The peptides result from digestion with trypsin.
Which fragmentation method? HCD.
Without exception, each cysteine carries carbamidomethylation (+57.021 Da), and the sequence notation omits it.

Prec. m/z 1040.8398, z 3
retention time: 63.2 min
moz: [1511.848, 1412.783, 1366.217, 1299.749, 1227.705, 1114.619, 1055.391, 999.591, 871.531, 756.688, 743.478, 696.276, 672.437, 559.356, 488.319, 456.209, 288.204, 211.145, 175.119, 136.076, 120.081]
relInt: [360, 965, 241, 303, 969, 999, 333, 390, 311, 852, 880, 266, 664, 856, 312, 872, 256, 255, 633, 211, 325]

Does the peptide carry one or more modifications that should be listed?
Yes. Mods: oxidation on M1 and oxidation on M9.

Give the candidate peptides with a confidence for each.
M(+15.99)DGGRYPDM(+15.99)PTAADVVNALDQQALASILR
Reliability: 0.99

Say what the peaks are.
136.076,immonium Y
175.119,y1
288.204,y2
456.209,int(PTAAD)
488.319,y4
559.356,y5
672.437,y6
696.276,b6
743.478,y7
871.531,y8
999.591,y9
1055.391,b9
1114.619,y10
1227.705,y11
1412.783,y13
1511.848,y14

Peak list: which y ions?
y1, y2, y4, y5, y6, y7, y8, y9, y10, y11, y13 and y14.